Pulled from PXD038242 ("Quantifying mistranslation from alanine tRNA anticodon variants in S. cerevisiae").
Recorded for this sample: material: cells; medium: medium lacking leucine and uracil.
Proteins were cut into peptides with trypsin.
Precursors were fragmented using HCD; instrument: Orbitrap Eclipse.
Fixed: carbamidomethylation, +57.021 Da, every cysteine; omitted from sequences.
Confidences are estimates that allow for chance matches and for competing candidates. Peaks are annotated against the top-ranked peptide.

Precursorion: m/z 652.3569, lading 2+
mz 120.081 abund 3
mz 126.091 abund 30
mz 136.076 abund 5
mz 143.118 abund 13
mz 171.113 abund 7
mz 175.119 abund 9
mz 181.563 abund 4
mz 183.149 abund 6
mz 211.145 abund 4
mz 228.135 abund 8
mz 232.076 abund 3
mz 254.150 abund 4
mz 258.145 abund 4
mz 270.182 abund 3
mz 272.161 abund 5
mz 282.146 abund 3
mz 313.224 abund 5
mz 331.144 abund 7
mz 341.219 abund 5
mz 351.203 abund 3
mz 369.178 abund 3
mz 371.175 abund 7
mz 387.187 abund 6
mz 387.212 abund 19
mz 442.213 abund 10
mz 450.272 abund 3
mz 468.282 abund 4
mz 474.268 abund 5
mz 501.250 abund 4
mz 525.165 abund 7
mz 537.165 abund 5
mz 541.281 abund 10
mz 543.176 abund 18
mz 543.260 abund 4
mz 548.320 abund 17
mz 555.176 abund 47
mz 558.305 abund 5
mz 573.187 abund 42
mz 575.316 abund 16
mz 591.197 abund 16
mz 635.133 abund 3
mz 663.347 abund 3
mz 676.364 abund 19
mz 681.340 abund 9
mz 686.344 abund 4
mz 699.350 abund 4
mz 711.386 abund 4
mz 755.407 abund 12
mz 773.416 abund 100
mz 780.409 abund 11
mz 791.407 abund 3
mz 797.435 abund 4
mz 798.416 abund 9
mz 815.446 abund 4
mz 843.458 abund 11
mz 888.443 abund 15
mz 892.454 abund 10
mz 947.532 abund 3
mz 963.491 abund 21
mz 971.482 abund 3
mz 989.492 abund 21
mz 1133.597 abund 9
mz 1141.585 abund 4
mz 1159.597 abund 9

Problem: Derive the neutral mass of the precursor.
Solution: M = (m/z − 1.00728) × 2 = 1302.699 Da.

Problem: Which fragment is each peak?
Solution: 175.119 y1 +R; 548.320 y4 +PYL; 663.347 y5 +D; 791.407 y6 +Q; 892.454 y7 +T; 963.491 y8 +A; 1133.597 y10 +GI; 171.113 b2 +AV; 228.135 b3 +G; 341.219 b4 +I; 143.118 a2; 313.224 a4; 136.076 Y immonium

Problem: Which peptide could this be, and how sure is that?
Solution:
1) AVGIATQDPYLR - near certain

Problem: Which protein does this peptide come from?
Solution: Glutamate synthase [NADH] (GLT1, Q12680), residues 1197 to 1208.

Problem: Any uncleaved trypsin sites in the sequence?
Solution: None.

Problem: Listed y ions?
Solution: y1, y4, y5, y6, y7, y8 and y10.